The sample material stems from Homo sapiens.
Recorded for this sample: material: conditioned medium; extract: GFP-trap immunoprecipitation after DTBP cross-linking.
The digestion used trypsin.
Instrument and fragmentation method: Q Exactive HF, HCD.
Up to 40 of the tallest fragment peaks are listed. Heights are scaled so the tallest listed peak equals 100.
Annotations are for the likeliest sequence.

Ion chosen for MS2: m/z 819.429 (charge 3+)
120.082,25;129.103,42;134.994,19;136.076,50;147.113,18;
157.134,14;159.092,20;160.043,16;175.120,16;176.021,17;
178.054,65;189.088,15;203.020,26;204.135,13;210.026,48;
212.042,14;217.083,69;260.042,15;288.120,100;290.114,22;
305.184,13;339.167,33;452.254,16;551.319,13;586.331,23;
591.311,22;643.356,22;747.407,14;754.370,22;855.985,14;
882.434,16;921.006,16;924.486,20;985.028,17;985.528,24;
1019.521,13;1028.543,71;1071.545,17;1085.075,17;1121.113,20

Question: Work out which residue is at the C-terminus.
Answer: K (lysine).

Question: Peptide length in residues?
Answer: The peptide is 22 residues long.

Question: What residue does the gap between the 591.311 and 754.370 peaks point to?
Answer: Delta = 163.059; match: tyrosine (Y) (residue mass 163.063).

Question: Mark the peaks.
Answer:
mz,ion
147.113,y_1 +K
204.135,y_2 +G
305.184,y_3 +T
591.311,y_6 +GQT
754.370,y_7 +Y
924.486,y_9 +GL
1071.545,y_10 +F
855.985,y_15^2
985.028,y_17^2 +EE
1028.543,y_18^2 +S
1085.075,y_19^2 +I
747.407,y_20^3 +A
217.083,b_2 +TD
288.120,b_3 +A
129.103,y_1-H2O
189.088,a_2
120.082,F immonium
136.076,Y immonium
985.528,y_17^2+i

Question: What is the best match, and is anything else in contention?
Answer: TDAISEEKLREIFGLYGQTTGK (confident)